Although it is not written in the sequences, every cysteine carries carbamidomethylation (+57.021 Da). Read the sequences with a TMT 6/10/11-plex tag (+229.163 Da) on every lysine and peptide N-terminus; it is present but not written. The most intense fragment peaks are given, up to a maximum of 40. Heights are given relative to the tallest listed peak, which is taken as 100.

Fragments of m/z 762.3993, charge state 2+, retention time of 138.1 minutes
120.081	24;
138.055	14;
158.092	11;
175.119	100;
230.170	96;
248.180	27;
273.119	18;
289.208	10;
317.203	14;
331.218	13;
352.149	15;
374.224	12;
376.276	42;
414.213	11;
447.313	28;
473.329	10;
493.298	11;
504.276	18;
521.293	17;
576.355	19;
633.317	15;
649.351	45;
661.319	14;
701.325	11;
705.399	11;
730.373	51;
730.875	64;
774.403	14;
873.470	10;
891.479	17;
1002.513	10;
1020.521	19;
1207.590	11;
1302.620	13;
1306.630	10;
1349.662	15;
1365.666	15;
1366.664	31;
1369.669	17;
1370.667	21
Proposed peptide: SGFQIEETIDR (99%)
Precursor error: +0.7 ppm
Share of listed intensity explained: 50%
Cleavages seen: 7 of 10
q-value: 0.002
Protein: Annexin A5 (ANXA5, P08758)
Organism: Homo sapiens
Neutral mass: 1522.784 Da
Termini: one end was not made by the enzyme
Residues whose order the peaks leave open: I5-E6, T8-D10
Ions assigned:
| m/z | ion |
|---|---|
| 175.119 | y1+ +R |
| 504.276 | y4+ +TID |
| 633.317 | y5+ +E |
| 1207.590 | y10+ |
| 317.203 | b1+ +S |
| 374.224 | b2+ +G |
| 521.293 | b3+ +F |
| 649.351 | b4+ +Q |
| 891.479 | b6+ +IE |
| 1020.521 | b7+ +E |
| 158.092 | y1-NH3+ |
| 273.119 | y2-NH3+ |
| 873.470 | b6-H2O+ |
| 1002.513 | b7-H2O+ |
| 289.208 | a1+ |
| 493.298 | a3+ |
| 120.081 | imm(F) |
| 230.170 | intact tag |

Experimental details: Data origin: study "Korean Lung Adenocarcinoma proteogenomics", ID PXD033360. The sample was prepared from Homo sapiens. Sample details: material: lung tissue; clinical group: never-smoker lung adenocarcinoma without EGFR or ALK alteration; extract: tryptic peptides, high-pH reversed-phase fraction, global proteome; fraction: 23. Enzyme used for proteolysis: trypsin. The spectra come from Q Exactive, and fragmentation was by HCD.